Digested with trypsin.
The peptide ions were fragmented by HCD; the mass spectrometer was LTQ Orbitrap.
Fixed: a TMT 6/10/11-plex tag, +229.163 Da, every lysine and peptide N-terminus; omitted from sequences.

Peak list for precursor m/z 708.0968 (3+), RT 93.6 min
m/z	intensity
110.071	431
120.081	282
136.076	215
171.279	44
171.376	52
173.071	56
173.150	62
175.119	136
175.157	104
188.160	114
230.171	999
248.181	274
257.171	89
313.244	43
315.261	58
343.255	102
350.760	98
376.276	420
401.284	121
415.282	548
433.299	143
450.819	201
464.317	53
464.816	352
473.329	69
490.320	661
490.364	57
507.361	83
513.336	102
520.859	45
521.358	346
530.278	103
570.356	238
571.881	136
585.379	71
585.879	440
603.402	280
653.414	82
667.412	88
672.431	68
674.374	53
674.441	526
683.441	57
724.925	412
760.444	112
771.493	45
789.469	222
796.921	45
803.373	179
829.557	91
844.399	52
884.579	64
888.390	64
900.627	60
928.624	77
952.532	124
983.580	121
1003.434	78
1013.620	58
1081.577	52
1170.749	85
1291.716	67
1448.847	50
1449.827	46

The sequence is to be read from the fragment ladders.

The precursor appears at m/z 708.0968 with charge 3+; its neutral mass is 2121.269 Da.

y series, reading in from the C-terminus, initial value water plus a proton (19.018):
y1 376.276: +357.258 = K(+229.16)
y2 433.299: +57.023 = G
y3 490.320: +57.021 = G
y4 603.402: +113.082 = L/I
y5 674.441: +71.039 = A
y6 789.469: +115.028 = possibly D
y7 952.532: +163.063 = Y
y8 1081.577: +129.045 = E
From the last y ion to the intact peptide (MH+): 1040.70 = a gap (residues unknown)

Reading the b ions from the N-terminus, with a proton (1.007) as the start:
b1 343.255: +342.248 = L/I with the terminal +229.16
b3 829.557: +486.302 = maybe E + K(+229.16); order not shown
b4 928.624: +99.067 = V
b6 1170.749: +242.125 = maybe E + L/I; order not shown
b8 1448.847: +278.098 = maybe D + Y, or F + M; order not shown

Joining the ladders at b 928.624 and y 1081.577: 113.08 = L/I

Result: L{486.302}VLEY{115.028}ALGGK, incomplete where a mass is shown. Any L could be I.

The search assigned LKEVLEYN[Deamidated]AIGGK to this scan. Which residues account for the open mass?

486.302 = K[TMT6plex]E (calculated 486.300)
115.028 = N[Deamidated] (calculated 115.027)
The whole peptide comes to 2121.265 Da, against 2121.269 measured.

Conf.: confident
Matched peaks:
* 136.08 = Y immonium
* 230.17 = tag ion
* 315.26 = a1
* 343.26 = b1
* 350.76 = b2(2+)
* 376.28 = y1
* 415.28 = b3(2+)
* 433.30 = y2
* 464.82 = b4(2+)
* 490.32 = y3
* 521.36 = b5(2+)
* 585.88 = b6(2+)
* 603.40 = y4
* 667.41 = b7(2+)
* 674.44 = y5
* 724.93 = b8(2+)
* 760.44 = b9(2+)
* 789.47 = y6
* 829.56 = b3
* 900.63 = a4
* 928.62 = b4
* 952.53 = y7
* 1081.58 = y8
* 1170.75 = b6
* 1448.85 = b8